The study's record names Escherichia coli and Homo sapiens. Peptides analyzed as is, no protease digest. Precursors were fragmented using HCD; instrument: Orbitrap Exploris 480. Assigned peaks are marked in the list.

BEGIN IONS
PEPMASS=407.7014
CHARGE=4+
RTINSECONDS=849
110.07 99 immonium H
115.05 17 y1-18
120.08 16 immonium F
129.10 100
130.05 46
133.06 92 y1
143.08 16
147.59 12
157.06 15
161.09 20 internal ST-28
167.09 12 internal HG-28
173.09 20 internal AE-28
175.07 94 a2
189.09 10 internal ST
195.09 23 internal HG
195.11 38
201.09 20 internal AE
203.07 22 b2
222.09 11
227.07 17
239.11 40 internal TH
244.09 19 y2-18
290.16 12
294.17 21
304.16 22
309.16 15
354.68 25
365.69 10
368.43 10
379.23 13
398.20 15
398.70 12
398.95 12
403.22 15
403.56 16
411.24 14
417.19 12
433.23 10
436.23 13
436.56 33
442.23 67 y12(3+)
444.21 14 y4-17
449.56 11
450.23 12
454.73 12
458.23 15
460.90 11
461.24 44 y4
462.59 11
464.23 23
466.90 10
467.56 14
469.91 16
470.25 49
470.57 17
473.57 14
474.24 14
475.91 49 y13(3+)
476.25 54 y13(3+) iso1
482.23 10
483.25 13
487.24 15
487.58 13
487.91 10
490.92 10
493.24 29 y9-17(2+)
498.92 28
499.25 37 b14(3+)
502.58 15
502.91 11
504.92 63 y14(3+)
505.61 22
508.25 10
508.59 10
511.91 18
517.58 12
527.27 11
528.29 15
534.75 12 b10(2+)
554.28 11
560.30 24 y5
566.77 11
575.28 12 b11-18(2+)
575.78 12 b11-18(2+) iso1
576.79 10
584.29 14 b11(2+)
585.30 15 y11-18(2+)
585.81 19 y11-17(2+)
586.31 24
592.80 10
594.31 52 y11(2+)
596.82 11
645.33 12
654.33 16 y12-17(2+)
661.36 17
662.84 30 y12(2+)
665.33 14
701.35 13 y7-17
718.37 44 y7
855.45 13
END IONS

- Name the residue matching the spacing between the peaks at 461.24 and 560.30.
  They sit 99.06 apart, and that matches valine (V) (residue mass 99.07).

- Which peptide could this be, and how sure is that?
  DSTHGKFHGTVKAEN - 99%

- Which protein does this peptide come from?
  Glyceraldehyde-3-phosphate dehydrogenase (GAPDH, P04406, Homo sapiens), residues 50 to 64.

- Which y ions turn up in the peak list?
  y1, y4, y5, y7, y11, y12, y13 and y14.

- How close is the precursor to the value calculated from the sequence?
  The calculated m/z is 407.7010, so the error is +0.9 ppm.